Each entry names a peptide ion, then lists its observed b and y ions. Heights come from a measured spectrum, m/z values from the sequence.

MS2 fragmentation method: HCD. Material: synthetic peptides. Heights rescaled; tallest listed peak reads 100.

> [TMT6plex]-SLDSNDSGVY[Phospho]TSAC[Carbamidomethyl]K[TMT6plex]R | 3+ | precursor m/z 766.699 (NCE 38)
  175.119   51 y_1
  266.692   7 y_2++
  317.202   37 b_1
  346.707   14 y_3++
  382.226   15 y_4++
  425.742   10 y_5++
  430.286   25 b_2
  476.266   11 y_6++
  532.377   4 y_2
  545.313   100 b_3
  597.781   13 y_7++
  632.345   17 b_4
  647.315   8 y_8++
  675.826   23 y_9++
  692.407   7 y_3
  719.342   88 y_10++
  746.388   37 b_5
  763.445   7 y_4
  776.855   7 y_11++
  833.877   6 y_12++
  850.477   9 y_5
  861.415   77 b_6
  877.393   43 y_13++
  934.906   5 y_14++
  948.447   13 b_7
  951.524   18 y_6
  1005.469   53 b_8
  1062.490   22 b_15++
  1104.537   14 b_9
  1194.554   10 y_7
  1350.644   5 y_9

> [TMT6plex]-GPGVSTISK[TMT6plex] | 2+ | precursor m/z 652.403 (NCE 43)
  287.192   92 b_1
  376.276   100 y_1
  384.244   5 b_2
  441.266   54 b_3
  463.308   86 y_2
  540.334   48 b_4
  576.392   23 y_3
  627.366   29 b_5
  677.440   20 y_4
  728.414   34 b_6
  764.472   39 y_5
  841.498   14 b_7
  920.561   5 y_7
  928.530   5 b_8
  1017.614   12 y_8

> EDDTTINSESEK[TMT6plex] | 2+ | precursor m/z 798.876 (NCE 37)
  245.077   5 b_2
  360.104   10 b_3
  376.276   42 y_1
  461.151   6 b_4
  505.318   21 y_2
  562.199   4 b_5
  592.350   60 y_3
  721.393   29 y_4
  808.425   58 y_5
  922.468   100 y_6
  1035.552   30 y_7
  1136.600   12 y_8

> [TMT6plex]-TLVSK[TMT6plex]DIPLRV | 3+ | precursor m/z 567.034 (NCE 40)
  274.187   2 y_2
  331.218   9 b_1
  444.302   11 b_2
  484.324   10 y_4
  494.334   3 b_5++
  543.370   7 b_3
  551.847   100 b_6++
  578.866   5 y_8++
  597.408   33 y_5
  608.389   25 b_7++
  628.400   4 y_9++
  630.402   2 b_4
  656.916   3 b_8++
  684.942   4 y_10++
  712.435   2 y_6
  713.458   9 b_9++
  1156.725   1 y_8

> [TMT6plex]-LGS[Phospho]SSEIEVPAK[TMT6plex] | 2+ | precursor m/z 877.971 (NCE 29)
  343.254   15 b_1
  376.276   23 y_1
  400.276   8 b_2
  447.313   3 y_2
  544.366   100 y_3
  643.434   21 y_4
  772.477   10 y_5
  870.381   4 b_6
  885.561   10 y_6
  983.465   4 b_7
  1101.635   3 y_8
  1112.507   8 b_8
  1188.667   9 y_9
  1211.576   12 b_9
  1412.687   1 y_11

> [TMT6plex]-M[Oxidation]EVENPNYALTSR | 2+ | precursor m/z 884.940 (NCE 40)
  175.119   100 y_1
  262.151   35 y_2
  363.199   26 y_3
  377.206   15 b_1
  476.283   19 y_4
  506.248   20 b_2
  547.320   28 y_5
  605.317   13 b_3
  710.383   26 y_6
  734.359   16 b_4
  824.426   12 y_7
  848.402   42 b_5
  921.479   94 y_8
  1035.522   66 y_9
  1059.498   9 b_7
  1164.564   38 y_10
  1263.633   37 y_11
  1392.675   32 y_12

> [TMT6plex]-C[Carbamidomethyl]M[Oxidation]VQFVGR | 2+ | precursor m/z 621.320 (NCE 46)
  175.119   100 y_1
  232.140   28 y_2
  331.209   18 y_3
  390.201   82 b_1
  478.277   20 y_4
  537.236   24 b_2
  606.336   14 y_5
  636.305   12 b_3
  705.404   25 y_6
  764.363   10 b_4
  911.432   1 b_5

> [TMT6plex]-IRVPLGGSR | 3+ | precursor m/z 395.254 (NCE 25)
  175.119   21 y_1
  188.601   2 y_4++
  250.181   80 b_2++
  293.669   45 y_6++
  299.716   19 b_3++
  319.172   8 y_3
  343.203   4 y_7++
  343.254   10 b_1
  348.242   6 b_4++
  376.194   100 y_4
  404.784   8 b_5++
  421.254   4 y_8++
  433.295   9 b_6++
  461.805   22 b_7++
  489.278   38 y_5
  499.355   2 b_2
  505.321   40 b_8++
  586.331   73 y_6
  685.399   13 y_7

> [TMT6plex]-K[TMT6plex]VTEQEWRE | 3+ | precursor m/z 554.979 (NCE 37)
  148.060   7 y_1
  294.218   23 b_1++
  304.162   4 y_2
  343.752   14 b_2++
  394.276   14 b_3++
  458.797   36 b_4++
  490.241   56 y_3
  522.826   47 b_5++
  587.348   100 b_6++
  619.283   5 y_4
  680.387   11 b_7++
  686.497   1 b_2
  747.342   11 y_5
  876.385   5 y_6
  916.587   2 b_4
  977.432   10 y_7
  1076.501   7 y_8
  1173.688   1 b_6

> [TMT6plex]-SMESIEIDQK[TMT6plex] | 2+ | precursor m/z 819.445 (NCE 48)
  317.202   100 b_1
  376.276   35 y_1
  448.243   46 b_2
  504.334   45 y_2
  577.285   90 b_3
  619.361   11 y_3
  664.317   86 b_4
  732.445   5 y_4
  777.401   16 b_5
  861.488   5 y_5
  906.444   26 b_6
  1134.555   5 b_8

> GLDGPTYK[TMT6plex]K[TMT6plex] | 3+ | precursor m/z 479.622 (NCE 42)
  171.113   55 b_2
  286.140   16 b_3
  367.270   56 y_2++
  376.276   83 y_1
  448.802   94 y_3++
  499.326   100 y_4++
  547.852   62 y_5++
  576.363   92 y_6++
  633.877   40 y_7++
  733.534   8 y_2
  896.597   4 y_3